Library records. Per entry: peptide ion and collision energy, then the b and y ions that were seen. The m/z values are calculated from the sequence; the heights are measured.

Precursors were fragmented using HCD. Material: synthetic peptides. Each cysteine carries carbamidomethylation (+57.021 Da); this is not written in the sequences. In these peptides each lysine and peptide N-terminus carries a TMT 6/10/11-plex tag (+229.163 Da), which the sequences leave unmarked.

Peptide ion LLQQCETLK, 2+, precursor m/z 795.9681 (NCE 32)
#1 343.254	100.0 = b1
#2 376.276	83.0 = y1
#3 456.338	72.0 = b2
#4 489.360	31.0 = y2
#5 584.397	58.0 = b3
#6 590.407	39.0 = y3
#7 712.456	37.0 = b4
#8 719.450	25.0 = y4
#9 872.486	18.0 = b5
#10 879.481	53.0 = y5
#11 1001.529	31.0 = b6
#12 1007.539	46.0 = y6
#13 1102.576	29.0 = b7
#14 1135.598	51.0 = y7
#15 1215.661	27.0 = b8
#16 1248.682	67.0 = y8

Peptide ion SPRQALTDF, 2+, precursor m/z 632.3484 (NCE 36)
#1 166.086	9.0 = y1
#2 281.113	8.0 = y2
#3 317.202	13.0 = b1
#4 349.711	4.0 = b4(2+)
#5 382.161	2.0 = y3
#6 385.230	7.0 = b5(2+)
#7 441.772	9.0 = b6(2+)
#8 492.295	10.0 = b7(2+)
#9 495.245	1.0 = y4
#10 549.809	100.0 = b8(2+)
#11 570.356	4.0 = b3
#12 769.452	5.0 = b5
#13 882.536	6.0 = b6
#14 947.495	18.0 = y8
#15 983.584	2.0 = b7
#16 1098.610	3.0 = b8

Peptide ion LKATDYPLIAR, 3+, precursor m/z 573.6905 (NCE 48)
#1 175.119	37.0 = y1
#2 246.156	7.0 = y2
#3 343.254	12.0 = b1
#4 350.760	5.0 = b2(2+)
#5 359.240	4.0 = y3
#6 386.278	4.0 = b3(2+)
#7 436.802	5.0 = b4(2+)
#8 472.324	5.0 = y4
#9 494.316	100.0 = b5(2+)
#10 569.377	11.0 = y5
#11 575.847	15.0 = b6(2+)
#12 624.374	4.0 = b7(2+)
#13 700.512	1.0 = b2
#14 732.440	28.0 = y6
#15 847.467	1.0 = y7
#16 948.515	1.0 = y8
#17 987.624	4.0 = b5
#18 1019.552	2.0 = y9

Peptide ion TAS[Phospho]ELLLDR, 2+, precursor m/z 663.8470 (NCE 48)
#1 175.119	100.0 = y1
#2 290.146	9.0 = y2
#3 331.218	23.0 = b1
#4 402.255	12.0 = b2
#5 403.230	5.0 = y3
#6 516.314	5.0 = y4
#7 629.398	8.0 = y5
#8 698.296	1.0 = b4
#9 758.441	2.0 = y6
#10 811.380	2.0 = b5

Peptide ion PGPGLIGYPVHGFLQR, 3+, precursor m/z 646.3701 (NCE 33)
#1 175.119	17.0 = y1
#2 303.178	3.0 = y2
#3 379.209	100.0 = y6(2+)
#4 384.244	7.0 = b2
#5 416.262	5.0 = y3
#6 428.743	7.0 = y7(2+)
#7 477.269	68.0 = y8(2+)
#8 538.319	27.0 = b4
#9 558.801	9.0 = y9(2+)
#10 563.330	8.0 = y4
#11 587.312	6.0 = y10(2+)
#12 620.352	72.0 = y5
#13 643.854	5.0 = y11(2+)
#14 651.403	80.0 = b5
#15 659.379	8.0 = b11(2+)
#16 687.890	5.0 = b12(2+)
#17 757.410	51.0 = y6
#18 761.424	3.0 = b13(2+)
#19 764.487	19.0 = b6
#20 777.433	2.0 = y14(2+)
#21 821.508	78.0 = b7
#22 856.479	15.0 = y7
#23 881.996	2.0 = b15(2+)
#24 953.532	63.0 = y8
#25 984.572	38.0 = b8
#26 1116.595	2.0 = y9
#27 1173.616	11.0 = y10
#28 1180.693	9.0 = b10
#29 1286.700	1.0 = y11

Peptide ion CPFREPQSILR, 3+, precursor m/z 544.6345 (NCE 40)
#1 175.119	93.0 = y1
#2 288.203	10.0 = y2
#3 357.219	10.0 = y6(2+)
#4 390.201	100.0 = b1
#5 395.715	24.0 = b4(2+)
#6 401.287	7.0 = y3
#7 460.237	19.0 = b5(2+)
#8 487.254	4.0 = b2
#9 488.319	27.0 = y4
#10 499.791	3.0 = y8(2+)
#11 508.763	6.0 = b6(2+)
#12 572.792	28.0 = b7(2+)
#13 616.308	42.0 = b8(2+)
#14 621.851	25.0 = y10(2+)
#15 634.322	19.0 = b3
#16 672.850	14.0 = b9(2+)
#17 713.430	88.0 = y6
#18 729.392	10.0 = b10(2+)
#19 790.423	1.0 = b4
#20 842.473	23.0 = y7
#21 1231.609	4.0 = b8

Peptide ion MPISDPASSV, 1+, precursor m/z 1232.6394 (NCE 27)
#1 361.211	19.0 = b1
#2 458.263	2.0 = b2
#3 460.240	7.0 = y5
#4 571.348	13.0 = b3
#5 658.380	7.0 = b4
#6 773.406	100.0 = b5
#7 872.436	26.0 = y9
#8 941.496	5.0 = b7
#9 1028.528	6.0 = b8
#10 1115.560	5.0 = b9

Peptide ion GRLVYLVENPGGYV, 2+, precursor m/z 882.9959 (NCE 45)
#1 281.150	38.5 = y2
#2 287.192	23.1 = b1
#3 443.293	69.2 = b2
#4 492.245	35.9 = y5
#5 515.834	87.2 = b7(2+)
#6 556.377	28.2 = b3
#7 580.355	66.7 = b8(2+)
#8 637.377	64.1 = b9(2+)
#9 655.445	23.1 = b4
#10 818.509	94.9 = b5
#11 931.593	100.0 = b6
#12 1030.661	33.4 = b7
#13 1159.704	66.7 = b8
#14 1273.747	35.9 = b9